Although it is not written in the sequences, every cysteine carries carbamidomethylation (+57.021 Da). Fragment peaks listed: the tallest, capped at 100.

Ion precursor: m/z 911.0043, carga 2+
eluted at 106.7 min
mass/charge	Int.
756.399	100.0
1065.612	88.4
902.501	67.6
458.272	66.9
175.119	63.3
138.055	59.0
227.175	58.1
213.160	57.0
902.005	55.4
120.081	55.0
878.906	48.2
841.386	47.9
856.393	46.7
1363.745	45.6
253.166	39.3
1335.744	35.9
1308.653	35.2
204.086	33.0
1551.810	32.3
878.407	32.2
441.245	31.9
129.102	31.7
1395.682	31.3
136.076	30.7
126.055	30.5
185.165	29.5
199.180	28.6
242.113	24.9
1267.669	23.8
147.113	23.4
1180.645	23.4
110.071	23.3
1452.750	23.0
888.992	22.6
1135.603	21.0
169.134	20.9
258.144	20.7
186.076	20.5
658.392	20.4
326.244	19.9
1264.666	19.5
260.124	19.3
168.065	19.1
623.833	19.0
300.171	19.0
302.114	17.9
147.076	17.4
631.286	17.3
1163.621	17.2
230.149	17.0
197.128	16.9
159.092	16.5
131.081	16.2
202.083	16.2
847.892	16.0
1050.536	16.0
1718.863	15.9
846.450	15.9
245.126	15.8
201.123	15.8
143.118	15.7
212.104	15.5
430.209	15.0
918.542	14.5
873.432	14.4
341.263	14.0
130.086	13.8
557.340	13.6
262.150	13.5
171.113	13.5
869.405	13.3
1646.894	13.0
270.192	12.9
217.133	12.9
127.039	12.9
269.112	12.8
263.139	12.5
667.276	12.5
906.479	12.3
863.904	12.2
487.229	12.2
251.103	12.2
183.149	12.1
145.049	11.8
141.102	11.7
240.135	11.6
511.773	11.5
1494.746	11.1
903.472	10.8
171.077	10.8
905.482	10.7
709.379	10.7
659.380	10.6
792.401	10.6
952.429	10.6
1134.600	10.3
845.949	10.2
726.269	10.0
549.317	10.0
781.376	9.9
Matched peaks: y1 (175.119); y2 (262.150); y4 (458.272); y5 (557.340); y6 (658.392); y8 (918.542); y9 (1065.612); y10 (1180.645); y11 (1267.669); y13 (1452.750); y14 (1551.810); b2 (270.192); b7 (756.399); b8 (903.472); b9 (1050.536); b10 (1163.621); b11 (1264.666); b12 (1363.745); b15 (1646.894); y2-17 (245.126); y4-17 (441.245); y15-17^2 (845.949); b2-17 (253.166); b11-18^2 (623.833); a3 (341.263); a12 (1335.744); parent-18^2 (902.005); parent-17^2 (902.501); imm(F) (120.081); y15-17^2+i (846.450)
Leading candidate: LRVGQSDFFLTVPVSR [99%]
Error: -0.2 ppm
Cleavages seen: 12 of 15
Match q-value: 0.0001
Taxon: Bos taurus
Measured neutral mass: 1819.994 Da

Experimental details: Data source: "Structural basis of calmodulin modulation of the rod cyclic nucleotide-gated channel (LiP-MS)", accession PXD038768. Species sampled: Bos taurus. The sample: material: rod outer segment membranes. The enzyme used for digestion was trypsin. Instrument and fragmentation method: Orbitrap Exploris 480, HCD.